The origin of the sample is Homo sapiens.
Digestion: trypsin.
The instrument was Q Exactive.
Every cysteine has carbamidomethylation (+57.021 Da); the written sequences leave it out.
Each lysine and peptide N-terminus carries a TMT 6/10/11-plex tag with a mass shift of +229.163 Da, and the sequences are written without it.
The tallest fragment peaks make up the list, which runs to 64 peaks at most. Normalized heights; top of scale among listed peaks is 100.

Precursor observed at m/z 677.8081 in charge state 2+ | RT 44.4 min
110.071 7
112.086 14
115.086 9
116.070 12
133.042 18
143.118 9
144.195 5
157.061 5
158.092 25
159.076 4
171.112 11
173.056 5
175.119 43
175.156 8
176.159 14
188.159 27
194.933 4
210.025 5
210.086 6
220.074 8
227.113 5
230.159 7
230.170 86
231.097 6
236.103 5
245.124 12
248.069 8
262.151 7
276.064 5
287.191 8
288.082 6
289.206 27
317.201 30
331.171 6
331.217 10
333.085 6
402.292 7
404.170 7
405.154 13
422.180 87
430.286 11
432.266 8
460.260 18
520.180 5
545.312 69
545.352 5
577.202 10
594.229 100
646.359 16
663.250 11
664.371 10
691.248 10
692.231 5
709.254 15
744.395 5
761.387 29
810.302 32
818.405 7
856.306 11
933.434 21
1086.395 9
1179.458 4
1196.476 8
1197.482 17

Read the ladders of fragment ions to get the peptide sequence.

The precursor sits at m/z 677.8081 with charge 2+, so the neutral mass is 1353.602 Da.

y ions: C-terminus first, starting mass water plus a proton (19.018):
y1 175.119: +156.101 = R
y2 262.151: +87.032 = S
y3 422.180: +160.029 = C(+57.02)
y5 594.229: +172.049 = a mass that would fit D + G
y6 709.254: +115.025 = possibly D
y7 810.302: +101.048 = T
Mass difference, last y ion to MH+: 544.31 = a gap that this step does not resolve

b series, N-terminal residue first, counted from a proton (1.007):
b1 317.201: +316.194 = S with the terminal +229.16
b2 430.286: +113.085 = L/I
b3 545.312: +115.026 = D
b4 646.359: +101.047 = T
b5 761.387: +115.028 = possibly D
b6 818.405: +57.018 = G
b7 933.434: +115.029 = D
Taking water and the last b ion from MH+ leaves 403.16 = a gap that this step does not resolve

From these steps alone: SLDT[115.028]GDCSR. I and L are not distinguished.

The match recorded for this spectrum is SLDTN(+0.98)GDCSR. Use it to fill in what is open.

115.028 Da is N(+0.98), whose residues add up to 115.027.
Whole peptide: calculated 1353.603 Da, measured 1353.602.

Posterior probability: 0.99
Interpreted peaks:
  594.23 y5
  422.18 y3
  230.17 cleaved tag
  545.31 b3
  175.12 y1
  810.30 y7
  317.20 b1
  761.39 b5
  289.21 a1
  158.09 y1-NH3
  933.43 b7
  133.04 Imm-C(cam)
  646.36 b4
  709.25 y6
  112.09 Imm-R-NH3
  405.15 y3-NH3
  245.12 y2-NH3
  430.29 b2
  691.25 y6-H2O
  577.20 y5-NH3
  220.07 int. CS-CO
  248.07 int. CS
  404.17 y3-H2O
  402.29 a2
  262.15 y2
  818.41 b6
  288.08 int. N(+0.98)GD
  333.09 int. GDC
  692.23 y6-NH3
  173.06 int. N(+0.98)G
  276.06 int. DC
  520.18 y4-NH3